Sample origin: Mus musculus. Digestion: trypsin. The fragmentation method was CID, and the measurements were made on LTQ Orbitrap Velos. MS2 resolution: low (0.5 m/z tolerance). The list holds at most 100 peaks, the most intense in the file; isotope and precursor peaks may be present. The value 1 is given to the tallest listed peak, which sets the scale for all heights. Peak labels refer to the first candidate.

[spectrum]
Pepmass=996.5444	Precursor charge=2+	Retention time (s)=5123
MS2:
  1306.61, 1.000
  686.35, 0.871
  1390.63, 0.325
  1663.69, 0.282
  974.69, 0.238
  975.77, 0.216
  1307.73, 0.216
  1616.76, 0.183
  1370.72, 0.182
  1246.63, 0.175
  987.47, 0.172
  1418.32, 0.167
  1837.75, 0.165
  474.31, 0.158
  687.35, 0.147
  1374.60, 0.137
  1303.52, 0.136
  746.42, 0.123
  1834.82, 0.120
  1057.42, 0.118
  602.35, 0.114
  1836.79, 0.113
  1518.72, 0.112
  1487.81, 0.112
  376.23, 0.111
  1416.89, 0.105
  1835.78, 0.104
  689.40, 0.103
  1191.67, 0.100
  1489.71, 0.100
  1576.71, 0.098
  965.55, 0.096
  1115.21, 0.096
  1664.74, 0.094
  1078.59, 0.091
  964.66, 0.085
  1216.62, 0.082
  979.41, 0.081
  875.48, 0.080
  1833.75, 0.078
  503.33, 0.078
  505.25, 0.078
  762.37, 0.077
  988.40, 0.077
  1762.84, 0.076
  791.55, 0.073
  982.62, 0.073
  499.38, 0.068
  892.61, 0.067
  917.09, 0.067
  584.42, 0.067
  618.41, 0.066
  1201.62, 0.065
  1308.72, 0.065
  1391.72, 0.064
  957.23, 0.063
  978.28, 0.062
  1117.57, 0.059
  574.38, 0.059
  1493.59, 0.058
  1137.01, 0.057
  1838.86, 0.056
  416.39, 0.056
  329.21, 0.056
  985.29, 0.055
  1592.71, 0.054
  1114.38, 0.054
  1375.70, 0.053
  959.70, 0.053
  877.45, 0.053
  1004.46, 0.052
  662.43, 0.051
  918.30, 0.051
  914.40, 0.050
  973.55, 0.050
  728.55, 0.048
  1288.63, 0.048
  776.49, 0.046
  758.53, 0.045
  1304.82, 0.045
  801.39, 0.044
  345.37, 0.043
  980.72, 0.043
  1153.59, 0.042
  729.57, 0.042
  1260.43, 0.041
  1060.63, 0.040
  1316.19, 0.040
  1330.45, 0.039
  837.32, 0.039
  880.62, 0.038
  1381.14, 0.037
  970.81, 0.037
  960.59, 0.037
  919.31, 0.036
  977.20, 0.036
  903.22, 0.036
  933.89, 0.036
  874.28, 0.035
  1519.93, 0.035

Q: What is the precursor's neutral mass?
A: Result 1991.074 Da; calc: (m/z − 1.00728) × 2.

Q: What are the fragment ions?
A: y1 +K[TMT6plex] 376.23 | y2 +E 505.25 | y3 +L 618.41 | y4 +Q 746.42 | y5 +E 875.48 | y7 +C[Nethylmaleimide]L 1216.62 | y8 +S 1303.52 | y9 +S 1390.63 | y10 +V 1489.71 | y11 +S 1576.71 | y12 +S 1663.69 | b1 +[TMT6plex]-V 329.21 | b3 +SS 503.33 | b4 +V 602.35 | b5 +S 689.40 | b6 +S 776.49 | b7 +C[Nethylmaleimide] 1004.46 | b8 +L 1117.57 | b9 +E 1246.63 | b10 +Q 1374.60 | b11 +L 1487.81 | b12 +E 1616.76 | b4-H2O 584.42 | a4 574.38 | prec-H2O^2 987.47 | b10 iso1 1375.70 | y9 iso1 1391.72 | y12 iso1 1664.74

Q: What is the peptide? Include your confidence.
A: [TMT6plex]-VSSVSSC[Nethylmaleimide]LEQLEK[TMT6plex], very strong

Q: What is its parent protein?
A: Huntingtin-interacting protein 1 (Hip1, Q8VD75), residues 653 to 665.

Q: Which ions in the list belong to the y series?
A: y1, y2, y3, y4, y5, y7, y8, y9, y10, y11 and y12.

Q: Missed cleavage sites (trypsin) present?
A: No, none.

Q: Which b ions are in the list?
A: b1, b3, b4, b5, b6, b7, b8, b9, b10, b11 and b12.